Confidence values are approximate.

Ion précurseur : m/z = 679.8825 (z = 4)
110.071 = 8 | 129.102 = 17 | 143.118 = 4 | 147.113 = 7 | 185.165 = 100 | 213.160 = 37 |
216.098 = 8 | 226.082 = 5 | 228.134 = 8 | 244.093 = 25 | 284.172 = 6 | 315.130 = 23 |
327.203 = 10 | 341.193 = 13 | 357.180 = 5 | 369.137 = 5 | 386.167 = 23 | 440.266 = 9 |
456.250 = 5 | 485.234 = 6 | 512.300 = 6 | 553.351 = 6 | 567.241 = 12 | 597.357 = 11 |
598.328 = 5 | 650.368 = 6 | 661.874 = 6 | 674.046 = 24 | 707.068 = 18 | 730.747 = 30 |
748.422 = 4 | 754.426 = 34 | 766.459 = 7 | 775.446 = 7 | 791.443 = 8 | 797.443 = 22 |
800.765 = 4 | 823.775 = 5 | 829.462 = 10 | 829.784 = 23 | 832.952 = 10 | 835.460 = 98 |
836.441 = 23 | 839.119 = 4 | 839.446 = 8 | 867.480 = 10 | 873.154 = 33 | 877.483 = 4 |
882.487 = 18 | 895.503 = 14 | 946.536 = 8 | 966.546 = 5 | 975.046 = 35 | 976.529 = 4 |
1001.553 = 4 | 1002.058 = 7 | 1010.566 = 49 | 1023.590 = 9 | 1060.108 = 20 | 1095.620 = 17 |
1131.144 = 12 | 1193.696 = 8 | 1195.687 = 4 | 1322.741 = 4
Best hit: VLNEAAVAGKVDNLEGLKENVIVGHK - 99%
Modified residues: none
Formula: C119H202N34O38
Theoretical neutral mass: 2715.4919 Da
Error: +3.3 ppm
Intensity explained: 86%
Backbone bonds with an ion: 22 of 25
Species: Cellulophaga lytica
Measured neutral mass: 2715.501 Da
Peak identities: y1 (147.113); y2 (284.172); y3 (341.193); y4 (440.266); y5 (553.351); y7 (766.459); y8 (895.503); y9 (1023.590); y9++ (512.300); y11 (1193.696); y11++ (597.357); y12 (1322.741); y12++ (661.874); y14++ (775.446); y15++ (832.952); y16++ (882.487); y17++ (946.536); y18++ (975.046); y18+++ (650.368); y19++ (1010.566); y19+++ (674.046); y20++ (1060.108); y20+++ (707.068); y21++ (1095.620); y21+++ (730.747); y22++ (1131.144); y22+++ (754.426); y23+++ (797.443); y24+++ (835.460); y25+++ (873.154); b2 (213.160); b3 (327.203); b4 (456.250); b6 (598.328); y1-H2O (129.102); y8-H2O (877.483); y18-NH3++ (966.546); y19-H2O++ (1001.553); y19-NH3++ (1002.058); a2 (185.165); int. NE-CO (216.098); int. NE-H2O (226.082); int. LN (228.134); int. NE (244.093); int. NEA (315.130); int. LNE (357.180); int. NEAA (386.167); imm. H (110.071)

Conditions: The study's record names Cellulophaga lytica and Pseudosulfitobacter pseudonitzschiae. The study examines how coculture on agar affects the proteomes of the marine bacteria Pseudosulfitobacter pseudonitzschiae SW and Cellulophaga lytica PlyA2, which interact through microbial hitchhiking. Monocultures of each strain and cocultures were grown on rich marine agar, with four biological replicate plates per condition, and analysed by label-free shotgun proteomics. Sample details: material: cells from agar colonies; medium: RMAR agar (1.2% agar). Peptides were generated by digestion with trypsin. Acquisition details: instrument Orbitrap Exploris 480, fragmentation HCD.